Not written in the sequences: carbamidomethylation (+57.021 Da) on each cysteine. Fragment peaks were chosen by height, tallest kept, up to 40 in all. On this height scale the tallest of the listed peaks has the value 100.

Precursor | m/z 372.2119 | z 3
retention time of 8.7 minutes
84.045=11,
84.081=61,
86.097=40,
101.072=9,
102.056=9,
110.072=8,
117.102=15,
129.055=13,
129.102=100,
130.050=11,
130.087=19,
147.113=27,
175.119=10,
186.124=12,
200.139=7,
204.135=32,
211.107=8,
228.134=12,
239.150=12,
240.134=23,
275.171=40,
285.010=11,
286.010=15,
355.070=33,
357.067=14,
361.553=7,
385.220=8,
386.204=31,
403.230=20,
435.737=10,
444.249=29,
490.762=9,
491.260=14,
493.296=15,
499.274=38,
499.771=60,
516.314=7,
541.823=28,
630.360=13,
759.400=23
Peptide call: VQKENIQAGK (secure)
Calculated mass: 1113.6142 Da | Mass error: -0.3 ppm | Bond coverage: 8 of 9 | Taxon: Nasonia vitripennis | Order not fixed by the main ion series: V1-Q2
Interpreted peaks:
84.045=11 imm. E-H2O,
84.081=61 imm. K-NH3,
86.097=40 imm. L/I,
101.072=9 imm. Q,
102.056=9 imm. E,
110.072=8 ?,
117.102=15 ?,
129.055=13 ?,
129.102=100 y(1)-H2O,
130.050=11 ?,
130.087=19 y(1)-NH3,
147.113=27 y(1),
175.119=10 ?,
186.124=12 y(2)-H2O,
200.139=7 a(2),
204.135=32 y(2),
211.107=8 b(2)-NH3,
228.134=12 b(2),
239.150=12 ?,
240.134=23 ?,
275.171=40 y(3),
285.010=11 ?,
286.010=15 ?,
355.070=33 ?,
357.067=14 ?,
361.553=7 ?,
385.220=8 y(4)-H2O,
386.204=31 y(4)-NH3,
403.230=20 y(4),
435.737=10 y(8)-NH3 2+,
444.249=29 y(8) 2+,
490.762=9 ?,
491.260=14 ?,
493.296=15 ?,
499.274=38 y(9)-H2O 2+,
499.771=60 y(9)-NH3 2+,
516.314=7 y(5),
541.823=28 ?,
630.360=13 y(6),
759.400=23 y(7)

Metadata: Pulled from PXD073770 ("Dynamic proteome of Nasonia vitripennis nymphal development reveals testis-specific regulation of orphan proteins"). Origin (species): Nasonia vitripennis. The sample was digested using trypsin. Acquisition instrument: Q Exactive HF.